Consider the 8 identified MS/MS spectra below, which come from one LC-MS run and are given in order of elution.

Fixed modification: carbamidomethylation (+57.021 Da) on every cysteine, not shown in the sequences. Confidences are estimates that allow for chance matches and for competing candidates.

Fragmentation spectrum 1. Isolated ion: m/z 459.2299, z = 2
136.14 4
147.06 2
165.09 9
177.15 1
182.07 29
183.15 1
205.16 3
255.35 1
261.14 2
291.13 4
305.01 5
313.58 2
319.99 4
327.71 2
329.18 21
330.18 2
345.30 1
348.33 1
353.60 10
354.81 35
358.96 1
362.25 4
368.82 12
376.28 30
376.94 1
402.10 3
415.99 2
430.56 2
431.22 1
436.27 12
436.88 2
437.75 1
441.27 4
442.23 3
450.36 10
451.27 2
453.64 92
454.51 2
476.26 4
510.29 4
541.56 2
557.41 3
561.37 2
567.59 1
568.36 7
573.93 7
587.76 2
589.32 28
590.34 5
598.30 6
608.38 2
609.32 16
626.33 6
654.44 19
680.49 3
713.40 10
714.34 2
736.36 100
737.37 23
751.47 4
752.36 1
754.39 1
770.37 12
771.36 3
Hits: {"FGDRIFY": "firm, 99%"}
Assignments:
136.14 4 imm(Y)
147.06 2 none
165.09 9 y1-NH3+
177.15 1 none
182.07 29 y1+
183.15 1 none
205.16 3 b2+
255.35 1 none
261.14 2 none
291.13 4 none
305.01 5 none
313.58 2 none
319.99 4 b3+
327.71 2 none
329.18 21 y2+
330.18 2 none
345.30 1 none
348.33 1 none
353.60 10 none
354.81 35 none
358.96 1 none
362.25 4 none
368.82 12 b6++
376.28 30 none
376.94 1 none
402.10 3 none
415.99 2 none
430.56 2 none
431.22 1 none
436.27 12 none
436.88 2 none
437.75 1 none
441.27 4 none
442.23 3 y3+
450.36 10 p-H2O++
451.27 2 none
453.64 92 none
454.51 2 none
476.26 4 b4+
510.29 4 none
541.56 2 none
557.41 3 none
561.37 2 a5+
567.59 1 none
568.36 7 none
573.93 7 none
587.76 2 none
589.32 28 b5+
590.34 5 b5+ 13C
598.30 6 y4+
608.38 2 none
609.32 16 none
626.33 6 none
654.44 19 none
680.49 3 none
713.40 10 y5+
714.34 2 y5+ 13C
736.36 100 b6+
737.37 23 b6+ 13C
751.47 4 none
752.36 1 none
754.39 1 none
770.37 12 y6+
771.36 3 y6+ 13C

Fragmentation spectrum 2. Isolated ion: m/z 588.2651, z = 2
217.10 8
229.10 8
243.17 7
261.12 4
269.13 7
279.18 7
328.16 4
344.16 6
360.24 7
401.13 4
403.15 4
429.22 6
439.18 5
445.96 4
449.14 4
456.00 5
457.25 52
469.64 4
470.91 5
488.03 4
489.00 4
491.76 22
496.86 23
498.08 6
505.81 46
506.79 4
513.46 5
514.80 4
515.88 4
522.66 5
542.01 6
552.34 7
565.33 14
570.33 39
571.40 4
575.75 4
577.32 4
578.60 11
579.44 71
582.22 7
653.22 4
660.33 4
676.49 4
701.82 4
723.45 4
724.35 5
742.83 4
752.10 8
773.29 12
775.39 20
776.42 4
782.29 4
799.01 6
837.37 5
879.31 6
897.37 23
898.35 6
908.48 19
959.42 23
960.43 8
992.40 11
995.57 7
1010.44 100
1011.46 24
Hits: {"TDGELHEDLF": "firm, 99%"}
Assignments:
217.10 8 b2+
229.10 8 none
243.17 7 none
261.12 4 y2-H2O+
269.13 7 none
279.18 7 y2+
328.16 4 none
344.16 6 none
360.24 7 none
401.13 4 none
403.15 4 b4+
429.22 6 none
439.18 5 none
445.96 4 none
449.14 4 none
456.00 5 none
457.25 52 none
469.64 4 none
470.91 5 none
488.03 4 none
489.00 4 none
491.76 22 none
496.86 23 b9-H2O++
498.08 6 none
505.81 46 b9++
506.79 4 none
513.46 5 none
514.80 4 none
515.88 4 none
522.66 5 none
542.01 6 none
552.34 7 none
565.33 14 none
570.33 39 none
571.40 4 none
575.75 4 none
577.32 4 none
578.60 11 none
579.44 71 p-H2O++
582.22 7 none
653.22 4 b6+
660.33 4 y5+
676.49 4 none
701.82 4 none
723.45 4 none
724.35 5 none
742.83 4 none
752.10 8 none
773.29 12 y6+
775.39 20 none
776.42 4 none
782.29 4 b7+
799.01 6 none
837.37 5 none
879.31 6 b8-H2O+
897.37 23 b8+
898.35 6 b8+ 13C
908.48 19 none
959.42 23 y8+
960.43 8 y8+ 13C
992.40 11 b9-H2O+
995.57 7 none
1010.44 100 b9+
1011.46 24 b9+ 13C

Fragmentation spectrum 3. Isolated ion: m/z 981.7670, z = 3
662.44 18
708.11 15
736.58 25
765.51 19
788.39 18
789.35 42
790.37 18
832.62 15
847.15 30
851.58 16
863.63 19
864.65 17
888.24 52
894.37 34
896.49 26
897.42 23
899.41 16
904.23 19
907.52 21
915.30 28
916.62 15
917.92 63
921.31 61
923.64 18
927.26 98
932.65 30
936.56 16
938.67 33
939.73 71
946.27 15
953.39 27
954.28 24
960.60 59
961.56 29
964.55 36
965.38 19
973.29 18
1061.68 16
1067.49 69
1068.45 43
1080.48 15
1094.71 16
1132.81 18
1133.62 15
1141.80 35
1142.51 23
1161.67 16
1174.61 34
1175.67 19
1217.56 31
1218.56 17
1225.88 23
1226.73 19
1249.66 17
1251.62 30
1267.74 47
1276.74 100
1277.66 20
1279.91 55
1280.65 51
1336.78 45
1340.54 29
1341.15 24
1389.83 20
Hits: {"NSALGCCSDGKTPSLDAEGSNCPATKVF": "firm, 99%"}
Assignments:
662.44 18 y6+
708.11 15 none
736.58 25 none
765.51 19 none
788.39 18 none
789.35 42 none
790.37 18 none
832.62 15 b16++
847.15 30 y16++
851.58 16 none
863.63 19 none
864.65 17 none
888.24 52 none
894.37 34 none
896.49 26 none
897.42 23 none
899.41 16 none
904.23 19 none
907.52 21 none
915.30 28 none
916.62 15 none
917.92 63 none
921.31 61 none
923.64 18 none
927.26 98 none
932.65 30 b18++
936.56 16 y8+
938.67 33 none
939.73 71 none
946.27 15 none
953.39 27 none
954.28 24 none
960.60 59 none
961.56 29 none
964.55 36 none
965.38 19 none
973.29 18 none
1061.68 16 b21++
1067.49 69 none
1068.45 43 none
1080.48 15 y10+
1094.71 16 none
1132.81 18 none
1133.62 15 none
1141.80 35 b22++
1142.51 23 none
1161.67 16 none
1174.61 34 none
1175.67 19 none
1217.56 31 none
1218.56 17 none
1225.88 23 b24++
1226.73 19 none
1249.66 17 none
1251.62 30 none
1267.74 47 none
1276.74 100 none
1277.66 20 none
1279.91 55 y24++
1280.65 51 y12+
1336.78 45 none
1340.54 29 b26++
1341.15 24 none
1389.83 20 b27++

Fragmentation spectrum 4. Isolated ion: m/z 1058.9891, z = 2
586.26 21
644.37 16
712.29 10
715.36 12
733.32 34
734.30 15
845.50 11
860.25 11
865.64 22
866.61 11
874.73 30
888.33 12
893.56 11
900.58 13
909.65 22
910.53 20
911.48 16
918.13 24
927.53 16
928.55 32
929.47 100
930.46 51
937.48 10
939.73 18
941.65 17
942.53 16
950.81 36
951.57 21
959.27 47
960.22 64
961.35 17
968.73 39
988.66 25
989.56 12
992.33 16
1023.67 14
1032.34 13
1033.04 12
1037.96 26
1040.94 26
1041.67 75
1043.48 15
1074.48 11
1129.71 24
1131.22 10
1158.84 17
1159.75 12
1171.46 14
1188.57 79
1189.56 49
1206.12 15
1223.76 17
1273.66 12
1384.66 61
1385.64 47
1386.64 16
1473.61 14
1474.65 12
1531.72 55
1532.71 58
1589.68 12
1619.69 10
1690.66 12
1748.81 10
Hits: {"SIKVTDSNDNNPVFSESTY": "firm, 99%"}
Assignments:
586.26 21 y5+
644.37 16 b6+
712.29 10 none
715.36 12 y6-H2O+
733.32 34 y6+
734.30 15 y6+ 13C
845.50 11 b8+
860.25 11 none
865.64 22 none
866.61 11 none
874.73 30 none
888.33 12 none
893.56 11 none
900.58 13 none
909.65 22 none
910.53 20 none
911.48 16 none
918.13 24 b17++
927.53 16 none
928.55 32 none
929.47 100 y8+
930.46 51 y8+ 13C
937.48 10 none
939.73 18 none
941.65 17 none
942.53 16 none
950.81 36 none
951.57 21 none
959.27 47 y17++
960.22 64 none
961.35 17 none
968.73 39 b18++
988.66 25 none
989.56 12 none
992.33 16 none
1023.67 14 none
1032.34 13 none
1033.04 12 none
1037.96 26 none
1040.94 26 none
1041.67 75 none
1043.48 15 y9+
1074.48 11 b10+
1129.71 24 none
1131.22 10 none
1158.84 17 none
1159.75 12 none
1171.46 14 b11-NH3+
1188.57 79 b11+
1189.56 49 b11+ 13C
1206.12 15 none
1223.76 17 none
1273.66 12 none
1384.66 61 b13+
1385.64 47 b13+ 13C
1386.64 16 y12+
1473.61 14 y13+
1474.65 12 y13+ 13C
1531.72 55 b14+
1532.71 58 b14+ 13C
1589.68 12 none
1619.69 10 none
1690.66 12 none
1748.81 10 none

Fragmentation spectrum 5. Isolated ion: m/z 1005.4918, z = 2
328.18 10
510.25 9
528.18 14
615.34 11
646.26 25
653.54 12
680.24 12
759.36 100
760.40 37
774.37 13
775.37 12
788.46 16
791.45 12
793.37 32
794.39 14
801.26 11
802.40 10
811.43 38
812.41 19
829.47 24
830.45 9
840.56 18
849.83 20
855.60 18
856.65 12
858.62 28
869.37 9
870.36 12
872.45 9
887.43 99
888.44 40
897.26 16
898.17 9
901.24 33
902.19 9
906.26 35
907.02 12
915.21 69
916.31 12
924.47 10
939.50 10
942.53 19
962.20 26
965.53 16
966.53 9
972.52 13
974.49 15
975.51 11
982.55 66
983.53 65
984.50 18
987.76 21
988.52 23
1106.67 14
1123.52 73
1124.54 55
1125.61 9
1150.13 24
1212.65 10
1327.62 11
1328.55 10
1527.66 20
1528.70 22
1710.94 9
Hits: {"LQKECEVLPDDTVSTLY": "good, 90%"}
Assignments:
328.18 10 none
510.25 9 none
528.18 14 none
615.34 11 none
646.26 25 none
653.54 12 none
680.24 12 none
759.36 100 none
760.40 37 none
774.37 13 none
775.37 12 none
788.46 16 b6+
791.45 12 none
793.37 32 none
794.39 14 none
801.26 11 none
802.40 10 none
811.43 38 none
812.41 19 none
829.47 24 none
830.45 9 none
840.56 18 none
849.83 20 none
855.60 18 none
856.65 12 none
858.62 28 b15++
869.37 9 b7-H2O+
870.36 12 b7-NH3+
872.45 9 none
887.43 99 b7+
888.44 40 b7+ 13C
897.26 16 none
898.17 9 none
901.24 33 none
902.19 9 none
906.26 35 none
907.02 12 none
915.21 69 b16++
916.31 12 none
924.47 10 none
939.50 10 none
942.53 19 none
962.20 26 none
965.53 16 none
966.53 9 none
972.52 13 a8+
974.49 15 none
975.51 11 none
982.55 66 b8-H2O+
983.53 65 none
984.50 18 none
987.76 21 none
988.52 23 none
1106.67 14 none
1123.52 73 y10+
1124.54 55 y10+ 13C
1125.61 9 none
1150.13 24 none
1212.65 10 b10+
1327.62 11 b11+
1328.55 10 b11+ 13C
1527.66 20 b13+
1528.70 22 b13+ 13C
1710.94 9 none

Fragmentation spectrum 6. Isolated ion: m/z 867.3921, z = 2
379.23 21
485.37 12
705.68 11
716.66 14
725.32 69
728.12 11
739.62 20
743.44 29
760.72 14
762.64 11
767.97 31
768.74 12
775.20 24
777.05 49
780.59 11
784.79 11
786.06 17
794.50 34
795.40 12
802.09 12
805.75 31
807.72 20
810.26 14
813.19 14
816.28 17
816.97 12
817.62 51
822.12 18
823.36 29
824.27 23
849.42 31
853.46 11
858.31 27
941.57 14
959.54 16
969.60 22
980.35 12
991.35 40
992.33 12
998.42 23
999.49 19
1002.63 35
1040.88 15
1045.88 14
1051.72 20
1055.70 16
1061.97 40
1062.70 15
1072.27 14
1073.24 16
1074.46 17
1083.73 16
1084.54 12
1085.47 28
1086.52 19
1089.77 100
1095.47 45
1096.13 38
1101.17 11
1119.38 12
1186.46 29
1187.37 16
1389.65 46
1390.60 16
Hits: {"LTISSLQSEDEADYY": "good, 90%"}
Assignments:
379.23 21 none
485.37 12 none
705.68 11 none
716.66 14 none
725.32 69 none
728.12 11 none
739.62 20 none
743.44 29 b7+
760.72 14 none
762.64 11 none
767.97 31 none
768.74 12 none
775.20 24 y6+
777.05 49 none
780.59 11 none
784.79 11 none
786.06 17 none
794.50 34 none
795.40 12 none
802.09 12 none
805.75 31 none
807.72 20 none
810.26 14 none
813.19 14 none
816.28 17 none
816.97 12 none
817.62 51 none
822.12 18 none
823.36 29 none
824.27 23 none
849.42 31 none
853.46 11 none
858.31 27 p-H2O++
941.57 14 b9-H2O+
959.54 16 b9+
969.60 22 none
980.35 12 none
991.35 40 y8+
992.33 12 y8+ 13C
998.42 23 none
999.49 19 none
1002.63 35 none
1040.88 15 none
1045.88 14 none
1051.72 20 none
1055.70 16 none
1061.97 40 none
1062.70 15 none
1072.27 14 none
1073.24 16 none
1074.46 17 b10+
1083.73 16 none
1084.54 12 none
1085.47 28 none
1086.52 19 none
1089.77 100 none
1095.47 45 none
1096.13 38 none
1101.17 11 none
1119.38 12 y9+
1186.46 29 b11-NH3+
1187.37 16 b11-NH3+ 13C
1389.65 46 b13+
1390.60 16 b13+ 13C

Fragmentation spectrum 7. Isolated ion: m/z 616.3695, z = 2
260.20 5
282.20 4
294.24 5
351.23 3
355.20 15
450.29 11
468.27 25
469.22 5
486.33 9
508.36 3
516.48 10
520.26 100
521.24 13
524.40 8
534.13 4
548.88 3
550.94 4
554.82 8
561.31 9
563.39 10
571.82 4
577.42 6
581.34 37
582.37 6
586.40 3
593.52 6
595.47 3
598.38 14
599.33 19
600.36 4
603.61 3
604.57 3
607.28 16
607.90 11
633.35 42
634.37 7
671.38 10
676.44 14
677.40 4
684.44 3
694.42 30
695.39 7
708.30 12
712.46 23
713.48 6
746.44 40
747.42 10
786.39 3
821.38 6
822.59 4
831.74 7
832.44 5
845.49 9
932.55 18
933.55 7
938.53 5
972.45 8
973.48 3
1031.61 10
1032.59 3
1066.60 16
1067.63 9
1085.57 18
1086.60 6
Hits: {"LSVSVLLPEKF": "firm, 99%"}
Assignments:
260.20 5 none
282.20 4 b3-H2O+
294.24 5 y2+
351.23 3 none
355.20 15 none
450.29 11 none
468.27 25 b5-H2O+
469.22 5 b5-H2O+ 13C
486.33 9 b5+
508.36 3 none
516.48 10 y9++
520.26 100 y4+
521.24 13 y4+ 13C
524.40 8 none
534.13 4 none
548.88 3 none
550.94 4 none
554.82 8 none
561.31 9 none
563.39 10 none
571.82 4 none
577.42 6 none
581.34 37 b6-H2O+
582.37 6 b6-H2O+ 13C
586.40 3 none
593.52 6 none
595.47 3 none
598.38 14 none
599.33 19 b6+
600.36 4 b6+ 13C
603.61 3 none
604.57 3 none
607.28 16 p-H2O++
607.90 11 none
633.35 42 y5+
634.37 7 y5+ 13C
671.38 10 none
676.44 14 none
677.40 4 none
684.44 3 a7+
694.42 30 b7-H2O+
695.39 7 b7-H2O+ 13C
708.30 12 none
712.46 23 b7+
713.48 6 b7+ 13C
746.44 40 y6+
747.42 10 y6+ 13C
786.39 3 none
821.38 6 none
822.59 4 none
831.74 7 none
832.44 5 none
845.49 9 y7+
932.55 18 y8+
933.55 7 y8+ 13C
938.53 5 b9+
972.45 8 none
973.48 3 none
1031.61 10 y9+
1032.59 3 y9+ 13C
1066.60 16 b10+
1067.63 9 b10+ 13C
1085.57 18 none
1086.60 6 none

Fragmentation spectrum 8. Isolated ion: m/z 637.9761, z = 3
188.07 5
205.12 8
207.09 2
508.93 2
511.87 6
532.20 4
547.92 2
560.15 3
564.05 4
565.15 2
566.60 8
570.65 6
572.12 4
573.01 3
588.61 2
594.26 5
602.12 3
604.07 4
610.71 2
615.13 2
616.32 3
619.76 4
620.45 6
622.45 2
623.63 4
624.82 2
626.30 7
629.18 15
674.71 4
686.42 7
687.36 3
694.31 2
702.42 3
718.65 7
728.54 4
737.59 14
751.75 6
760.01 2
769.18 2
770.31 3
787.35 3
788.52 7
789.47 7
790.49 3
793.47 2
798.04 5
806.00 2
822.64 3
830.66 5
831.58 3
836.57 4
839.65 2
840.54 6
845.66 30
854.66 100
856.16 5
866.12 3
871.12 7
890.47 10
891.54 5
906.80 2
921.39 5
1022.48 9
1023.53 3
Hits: {"AYPSISSSGATPVFDNIW": "good, 90%"}
Assignments:
188.07 5 none
205.12 8 y1+
207.09 2 a2+
508.93 2 none
511.87 6 none
532.20 4 b5+
547.92 2 none
560.15 3 none
564.05 4 none
565.15 2 none
566.60 8 none
570.65 6 none
572.12 4 none
573.01 3 none
588.61 2 none
594.26 5 none
602.12 3 none
604.07 4 none
610.71 2 none
615.13 2 none
616.32 3 none
619.76 4 none
620.45 6 none
622.45 2 none
623.63 4 none
624.82 2 none
626.30 7 none
629.18 15 none
674.71 4 none
686.42 7 none
687.36 3 none
694.31 2 y5+
702.42 3 none
718.65 7 none
728.54 4 none
737.59 14 none
751.75 6 none
760.01 2 none
769.18 2 none
770.31 3 none
787.35 3 none
788.52 7 none
789.47 7 none
790.49 3 none
793.47 2 none
798.04 5 none
806.00 2 none
822.64 3 none
830.66 5 none
831.58 3 none
836.57 4 none
839.65 2 none
840.54 6 none
845.66 30 b17-H2O++
854.66 100 b17++
856.16 5 none
866.12 3 none
871.12 7 none
890.47 10 y7+
891.54 5 y7+ 13C
906.80 2 none
921.39 5 b10+
1022.48 9 b11+
1023.53 3 b11+ 13C

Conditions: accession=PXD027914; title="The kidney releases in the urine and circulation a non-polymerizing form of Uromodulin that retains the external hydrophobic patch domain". The sample was taken from Homo sapiens. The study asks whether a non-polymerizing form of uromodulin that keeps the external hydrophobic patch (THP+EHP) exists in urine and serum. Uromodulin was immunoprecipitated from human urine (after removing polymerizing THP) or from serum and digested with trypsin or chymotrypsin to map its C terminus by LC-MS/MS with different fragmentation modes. Experimental condition: method: Orbitrap Fusion Lumos, chymotrypsin digest, CID. The proteins underwent chymotrypsin digestion. Fragmentation type: CID. The fragment scans are low resolution (about ±0.5 m/z).